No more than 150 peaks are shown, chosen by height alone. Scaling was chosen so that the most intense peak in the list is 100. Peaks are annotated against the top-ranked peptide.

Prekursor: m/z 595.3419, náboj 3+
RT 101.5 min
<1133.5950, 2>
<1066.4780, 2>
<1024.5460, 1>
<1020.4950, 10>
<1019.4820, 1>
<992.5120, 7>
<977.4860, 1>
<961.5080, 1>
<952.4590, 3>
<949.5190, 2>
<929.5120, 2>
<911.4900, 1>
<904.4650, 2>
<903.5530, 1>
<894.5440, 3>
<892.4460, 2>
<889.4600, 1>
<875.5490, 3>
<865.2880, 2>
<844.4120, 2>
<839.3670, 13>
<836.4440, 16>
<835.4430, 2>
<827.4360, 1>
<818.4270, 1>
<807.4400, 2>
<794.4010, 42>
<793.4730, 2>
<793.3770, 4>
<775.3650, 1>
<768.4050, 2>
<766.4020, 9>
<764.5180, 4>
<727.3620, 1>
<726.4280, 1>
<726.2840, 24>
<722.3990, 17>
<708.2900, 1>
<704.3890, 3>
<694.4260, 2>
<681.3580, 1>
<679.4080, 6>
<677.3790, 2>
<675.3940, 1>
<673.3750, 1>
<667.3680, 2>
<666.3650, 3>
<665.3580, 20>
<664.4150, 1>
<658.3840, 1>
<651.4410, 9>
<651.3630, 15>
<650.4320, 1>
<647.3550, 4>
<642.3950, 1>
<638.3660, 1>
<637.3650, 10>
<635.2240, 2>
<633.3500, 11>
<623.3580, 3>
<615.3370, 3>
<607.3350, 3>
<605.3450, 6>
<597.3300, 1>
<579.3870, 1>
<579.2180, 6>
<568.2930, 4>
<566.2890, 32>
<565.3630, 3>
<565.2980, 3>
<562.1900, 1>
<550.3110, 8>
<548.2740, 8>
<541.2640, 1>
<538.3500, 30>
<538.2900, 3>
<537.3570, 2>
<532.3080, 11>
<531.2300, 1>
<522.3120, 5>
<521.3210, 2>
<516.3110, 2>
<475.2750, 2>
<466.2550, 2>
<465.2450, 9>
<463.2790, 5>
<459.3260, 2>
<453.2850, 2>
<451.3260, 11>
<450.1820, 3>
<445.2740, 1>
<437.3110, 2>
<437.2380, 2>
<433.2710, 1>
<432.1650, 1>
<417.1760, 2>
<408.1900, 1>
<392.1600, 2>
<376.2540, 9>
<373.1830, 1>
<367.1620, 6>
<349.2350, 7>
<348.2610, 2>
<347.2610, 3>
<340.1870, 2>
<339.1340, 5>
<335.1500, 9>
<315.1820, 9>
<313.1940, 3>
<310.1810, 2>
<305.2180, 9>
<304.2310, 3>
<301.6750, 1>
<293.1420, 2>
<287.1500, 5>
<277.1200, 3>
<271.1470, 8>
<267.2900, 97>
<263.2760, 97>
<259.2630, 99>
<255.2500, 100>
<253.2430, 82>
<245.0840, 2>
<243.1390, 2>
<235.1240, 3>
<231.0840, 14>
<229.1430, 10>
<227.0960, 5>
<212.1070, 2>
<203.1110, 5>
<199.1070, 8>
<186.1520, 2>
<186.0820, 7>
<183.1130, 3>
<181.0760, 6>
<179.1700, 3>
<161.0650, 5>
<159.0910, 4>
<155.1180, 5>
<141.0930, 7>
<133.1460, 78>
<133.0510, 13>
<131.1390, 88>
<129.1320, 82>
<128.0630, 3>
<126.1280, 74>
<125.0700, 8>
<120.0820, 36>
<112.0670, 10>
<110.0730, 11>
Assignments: 126.1280 -> tag reporter | 129.1320 -> tag reporter | 131.1390 -> tag reporter | 133.1460 -> tag reporter | 465.2450 -> b1 | 521.3210 -> y2-17 | 538.3500 -> y2 | 566.2890 -> b2 | 637.3650 -> a3 | 638.3660 -> a3 13C | 647.3550 -> b3-18 | 665.3580 -> b3 | 666.3650 -> b3 13C | 667.3680 -> b3 13C2 | 764.5180 -> y4 | 766.4020 -> a4 | 794.4010 -> b4 | 875.5490 -> y5-18 | 1020.4950 -> b6
Suggested sequence: (tmtpro)-C(cam)TVEPELISK(tmtpro) (very strong, 99%)
Precursor mass error: -0.4 ppm; Backbone bonds with an ion: 6 of 9; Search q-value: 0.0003; Precursor neutral mass: 1783.004 Da; Residues whose order the peaks leave open: P5-E6, S9-K10

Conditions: The origin of the sample is Cricetulus griseus. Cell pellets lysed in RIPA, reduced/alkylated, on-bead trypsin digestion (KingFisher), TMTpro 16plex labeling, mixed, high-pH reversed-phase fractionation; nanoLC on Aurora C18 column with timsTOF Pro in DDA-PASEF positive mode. Sample details: run type: fraction series; strain: CHO-K1 GS; material: cells; extract: tryptic peptides, high pH reversed-phase fraction; fraction: fraction 2. For digestion, trypsin was used. Run on timsTOF Pro.